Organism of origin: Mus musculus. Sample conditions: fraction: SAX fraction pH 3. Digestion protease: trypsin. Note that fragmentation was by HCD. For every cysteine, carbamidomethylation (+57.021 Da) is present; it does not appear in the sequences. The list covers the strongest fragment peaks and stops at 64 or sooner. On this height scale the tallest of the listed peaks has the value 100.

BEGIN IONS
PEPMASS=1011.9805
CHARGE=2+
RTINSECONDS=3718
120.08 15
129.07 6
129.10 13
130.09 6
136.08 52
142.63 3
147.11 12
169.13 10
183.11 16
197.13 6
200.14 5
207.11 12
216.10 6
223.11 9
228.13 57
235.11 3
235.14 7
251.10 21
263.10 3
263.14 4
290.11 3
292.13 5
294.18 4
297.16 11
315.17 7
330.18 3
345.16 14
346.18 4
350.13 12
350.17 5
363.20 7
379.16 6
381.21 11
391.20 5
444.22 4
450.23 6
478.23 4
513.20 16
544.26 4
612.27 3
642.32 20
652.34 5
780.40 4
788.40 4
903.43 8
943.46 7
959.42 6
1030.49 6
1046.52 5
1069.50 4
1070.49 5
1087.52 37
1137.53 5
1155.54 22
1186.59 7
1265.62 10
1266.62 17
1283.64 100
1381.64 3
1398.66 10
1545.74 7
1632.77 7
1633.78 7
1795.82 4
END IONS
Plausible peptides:
1) GAVYSFDPVGSYQRDSFK (prob. 0.99)
Mods: none | Chemical formula: C92H131N23O29 | Calculated monoisotopic mass: 2021.9483 Da | Precursor error: -0.9 ppm | Explained intensity: 82% | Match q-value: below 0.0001 | Protein match: Proteasome subunit beta type-1 (Psmb1, O09061) | Neutral mass: 2021.946 Da | Stretches of unproven order: G1-A2, R14-D15
Identified fragments: [(120.08, "imm F"), (129.07, "b2"), (129.10, "y1-18"), (130.09, "y1-17"), (136.08, "imm Y"), (147.11, "y1"), (169.13, "int PV-28"), (197.13, "int PV"), (200.14, "a3"), (207.11, "int SF-28"), (223.11, "int YS-28"), (228.13, "b3"), (235.11, "int SF"), (235.14, "int VY-28"), (251.10, "int YS"), (263.10, "int FD"), (263.14, "int VY"), (292.13, "int YQ"), (294.18, "y2"), (350.13, "int SFD"), (350.17, "int VYS"), (363.20, "y3-18"), (379.16, "int SYQ"), (381.21, "y3"), (391.20, "b4"), (450.23, "a5"), (478.23, "b5"), (513.20, "int YSFD"), (544.26, "y9^2"), (642.32, "y11^2"), (652.34, "y5"), (780.40, "y6"), (943.46, "y7"), (1030.49, "y8"), (1069.50, "y9-18"), (1070.49, "y9-17"), (1087.52, "y9"), (1186.59, "y10"), (1265.62, "y11-18"), (1266.62, "y11-17"), (1283.64, "y11"), (1381.64, "y12-17"), (1398.66, "y12"), (1545.74, "y13"), (1632.77, "y14"), (1633.78, "y14 M+1"), (1795.82, "y15")]